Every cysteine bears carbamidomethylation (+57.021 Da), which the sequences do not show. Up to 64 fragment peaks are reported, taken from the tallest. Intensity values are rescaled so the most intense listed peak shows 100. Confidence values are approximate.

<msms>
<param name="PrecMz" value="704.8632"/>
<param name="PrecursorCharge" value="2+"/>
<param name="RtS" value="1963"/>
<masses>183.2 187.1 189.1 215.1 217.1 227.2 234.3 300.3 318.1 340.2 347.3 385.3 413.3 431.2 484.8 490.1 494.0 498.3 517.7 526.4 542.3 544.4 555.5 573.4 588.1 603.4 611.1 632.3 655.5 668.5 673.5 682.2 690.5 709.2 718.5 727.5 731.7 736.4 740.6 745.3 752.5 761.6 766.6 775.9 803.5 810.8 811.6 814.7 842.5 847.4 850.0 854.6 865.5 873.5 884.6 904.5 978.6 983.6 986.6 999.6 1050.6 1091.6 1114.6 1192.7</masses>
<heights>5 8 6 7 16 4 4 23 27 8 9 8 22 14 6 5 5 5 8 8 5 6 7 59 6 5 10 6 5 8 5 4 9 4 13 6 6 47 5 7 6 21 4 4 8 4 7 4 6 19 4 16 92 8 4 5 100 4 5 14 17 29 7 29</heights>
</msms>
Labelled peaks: 234.3 (y(2)), 347.3 (y(3)), 573.4 (y(5)), 736.4 (y(6)), 865.5 (y(7)), 978.6 (y(8)), 1091.6 (y(9)), 1192.7 (y(10)), 217.1 (b(2)), 318.1 (b(3)), 431.2 (b(4)), 544.4 (b(5)), 673.5 (b(6)), 718.5 (y(6)-H2O), 847.4 (y(7)-H2O), 300.3 (b(3)-H2O), 413.3 (b(4)-H2O), 526.4 (b(5)-H2O), 655.5 (b(6)-H2O), 189.1 (a(2))
Peptide call: SETLIEYPELSK
Reliability: very strong, 99%
Formula: C63H101N13O23; Error: -1.0 ppm; Matched intensity: 63%; Bonds covered: 8 of 11; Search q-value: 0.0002; Residues the ladder does not order: S1-E2, P8-E9, S11-K12

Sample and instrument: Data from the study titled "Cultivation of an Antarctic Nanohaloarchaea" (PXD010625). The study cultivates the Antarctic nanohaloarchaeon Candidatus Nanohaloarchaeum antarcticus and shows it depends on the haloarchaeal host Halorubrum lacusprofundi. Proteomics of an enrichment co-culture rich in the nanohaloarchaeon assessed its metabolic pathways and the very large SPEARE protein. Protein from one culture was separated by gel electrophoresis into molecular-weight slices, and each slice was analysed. Conditions of this sample: run type: fraction series; organism: Candidatus Nanohaloarchaeum antarcticus with Halorubrum lacusprofundi (enrichment co-culture); material: cells (whole cell protein extract); extract: SDS-PAGE gel slice, in-gel trypsin digest; fraction: gel slice 52-95 kDa. Proteolysis: trypsin. The peptides were measured on Orbitrap Fusion Lumos. Fragment m/z values are accurate only to about 0.5.